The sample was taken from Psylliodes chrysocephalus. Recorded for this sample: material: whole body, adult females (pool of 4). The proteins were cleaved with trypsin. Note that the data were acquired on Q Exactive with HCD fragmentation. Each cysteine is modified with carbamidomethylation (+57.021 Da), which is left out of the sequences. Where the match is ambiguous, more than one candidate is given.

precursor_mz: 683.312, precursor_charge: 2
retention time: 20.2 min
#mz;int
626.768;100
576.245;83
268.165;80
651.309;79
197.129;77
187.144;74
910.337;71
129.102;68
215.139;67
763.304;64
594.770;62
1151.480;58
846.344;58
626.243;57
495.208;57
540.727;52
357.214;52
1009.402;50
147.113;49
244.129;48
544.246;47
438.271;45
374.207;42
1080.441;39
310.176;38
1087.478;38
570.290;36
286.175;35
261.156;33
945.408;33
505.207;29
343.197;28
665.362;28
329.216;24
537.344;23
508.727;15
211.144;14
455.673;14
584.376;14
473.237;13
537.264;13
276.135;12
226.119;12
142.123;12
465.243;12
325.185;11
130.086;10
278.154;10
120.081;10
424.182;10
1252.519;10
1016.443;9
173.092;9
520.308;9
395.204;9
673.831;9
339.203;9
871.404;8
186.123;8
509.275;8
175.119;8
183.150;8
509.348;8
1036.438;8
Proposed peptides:
1. ITAAVM(ox)HMGCMK (prob. 99%)
Modified residues: oxidation on M6
Molecular formula: C55H96N16O16S4
From protein: Myosin heavy chain, muscle (PSYICH_LOCUS1747, A0A9P0CBR1)
Location: 351-362
Order taken from the database: G9-C10
Identified fragments: y11²⁺ 626.768, y10²⁺ 576.245, b3-H2O 268.165, parent-CH4SO²⁺ 651.309, b2-H2O 197.129, a2 187.144, y7 910.337, y1-H2O 129.102, b2 215.139, y6 763.304, y11-CH4SO²⁺ 594.770, y10 1151.480, y7-CH4SO 846.344, y5 626.243, y4 495.208, y9²⁺ 540.727, b4 357.214, y8 1009.402, y1 147.113, internal TAA 244.129, y10-CH4SO²⁺ 544.246, b5-H2O 438.271, y9 1080.441, y10-CH4SO 1087.478, b3 286.175, y8-CH4SO 945.408, y8²⁺ 505.207, internal TAAV 343.197, a4 329.216, y9-CH4SO²⁺ 508.727, y7²⁺ 455.673, internal TAA-H2O 226.119, y1-NH3 130.086, y2 278.154, y11 1252.519, y9-CH4SO 1016.443, internal TA 173.092, b4-H2O 339.203, b8 871.404